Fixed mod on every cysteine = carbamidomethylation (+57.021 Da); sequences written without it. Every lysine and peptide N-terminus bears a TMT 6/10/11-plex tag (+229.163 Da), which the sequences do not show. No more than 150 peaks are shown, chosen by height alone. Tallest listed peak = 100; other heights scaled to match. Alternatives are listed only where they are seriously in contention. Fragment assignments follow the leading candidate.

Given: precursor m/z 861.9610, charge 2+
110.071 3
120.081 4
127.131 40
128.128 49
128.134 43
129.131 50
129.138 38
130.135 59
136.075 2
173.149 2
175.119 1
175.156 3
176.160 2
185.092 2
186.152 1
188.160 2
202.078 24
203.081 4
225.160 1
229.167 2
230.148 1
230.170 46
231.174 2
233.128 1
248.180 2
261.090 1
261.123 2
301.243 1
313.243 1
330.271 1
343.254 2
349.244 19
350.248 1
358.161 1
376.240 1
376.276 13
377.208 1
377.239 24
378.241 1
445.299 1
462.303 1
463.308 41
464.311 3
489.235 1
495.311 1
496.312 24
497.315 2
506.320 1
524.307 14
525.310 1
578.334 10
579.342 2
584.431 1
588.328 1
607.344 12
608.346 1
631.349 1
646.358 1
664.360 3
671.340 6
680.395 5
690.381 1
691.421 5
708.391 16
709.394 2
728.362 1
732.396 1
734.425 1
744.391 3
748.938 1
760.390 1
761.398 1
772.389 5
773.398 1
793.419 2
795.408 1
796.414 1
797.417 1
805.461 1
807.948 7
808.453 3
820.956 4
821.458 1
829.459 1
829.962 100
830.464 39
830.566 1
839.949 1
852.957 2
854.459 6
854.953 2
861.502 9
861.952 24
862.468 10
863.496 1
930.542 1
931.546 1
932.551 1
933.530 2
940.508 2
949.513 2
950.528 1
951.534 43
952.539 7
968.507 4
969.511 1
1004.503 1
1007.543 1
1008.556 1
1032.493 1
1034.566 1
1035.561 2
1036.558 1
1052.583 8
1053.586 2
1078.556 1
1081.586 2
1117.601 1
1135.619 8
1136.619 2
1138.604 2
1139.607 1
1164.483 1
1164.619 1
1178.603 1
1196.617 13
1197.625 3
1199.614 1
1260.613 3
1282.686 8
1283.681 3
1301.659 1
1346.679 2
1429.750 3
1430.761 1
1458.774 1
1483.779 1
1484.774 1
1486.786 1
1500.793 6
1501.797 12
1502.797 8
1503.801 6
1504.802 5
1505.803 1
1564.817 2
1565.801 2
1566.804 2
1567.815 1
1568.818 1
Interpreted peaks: 376.276 -> y1 +K | 463.308 -> y2 +S | 578.334 -> y3 +D | 691.421 -> y4 +I | 951.534 -> y6 +PY | 1052.583 -> y7 +T | 1199.614 -> y8 +M(ox) | 1346.679 -> y9 +F | 377.239 -> b1 +F | 524.307 -> b2 +F | 671.340 -> b3 +M(ox) | 772.389 -> b4 +T | 1260.613 -> b8 | 445.299 -> y2-H2O | 933.530 -> y6-H2O | 1034.566 -> y7-H2O | 1035.561 -> y7-NH3 | 1135.619 -> y8-CH4SO | 1282.686 -> y9-CH4SO | 607.344 -> b3-CH4SO | 708.391 -> b4-CH4SO | 968.507 -> b6-CH4SO | 1081.586 -> b7-CH4SO | 1196.617 -> b8-CH4SO | 349.244 -> a1 | 496.312 -> a2 | 744.391 -> a4 | 829.962 -> precursor-CH4SO++ | 852.957 -> precursor-H2O++ | 489.235 -> internal PYID | 120.081 -> Imm-F | 136.075 -> Imm-Y | 230.170 -> whole tag | 127.131 -> tag reporter | 128.128 -> tag reporter | 128.134 -> tag reporter | 129.131 -> tag reporter | 129.138 -> tag reporter | 130.135 -> tag reporter | 231.174 -> whole tag isotope | 350.248 -> a1 isotope | 378.241 -> b1 isotope | 464.311 -> y2 isotope | 497.315 -> a2 isotope | 525.310 -> b2 isotope | 579.342 -> y3 isotope | 608.346 -> b3-CH4SO isotope | 709.394 -> b4-CH4SO isotope | 773.398 -> b4 isotope | 830.464 -> precursor-CH4SO++ isotope | 952.539 -> y6 isotope | 969.511 -> b6-CH4SO isotope | 1036.558 -> y7-NH3 isotope | 1053.586 -> y7 isotope | 1136.619 -> y8-CH4SO isotope | 1197.625 -> b8-CH4SO isotope | 1283.681 -> y9-CH4SO isotope
Best match: FFM(ox)TPYIDSK (99%)
Chemical formula: C76[13C]8H125N13[15N]2O21S; Theoretical neutral mass: 1721.9104 Da; Mass error: -1.7 ppm; Explained intensity: 77%; Cleavages seen: 8 of 9; Neutral mass: 1721.907 Da; Residues the ladder does not order: P5-Y6

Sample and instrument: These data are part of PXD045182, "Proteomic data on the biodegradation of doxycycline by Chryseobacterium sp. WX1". In terms of species, the sample is from Chryseobacterium sp. P567. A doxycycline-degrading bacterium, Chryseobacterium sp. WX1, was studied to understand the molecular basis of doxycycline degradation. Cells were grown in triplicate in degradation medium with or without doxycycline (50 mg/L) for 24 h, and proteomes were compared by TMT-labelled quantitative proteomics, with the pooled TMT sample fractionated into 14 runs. Sample details: strain: WX1; material: cells; time: 24 h; medium: doxycycline degradation medium. Protease used: trypsin. Spectra were recorded on Orbitrap Exploris 480 using HCD fragmentation.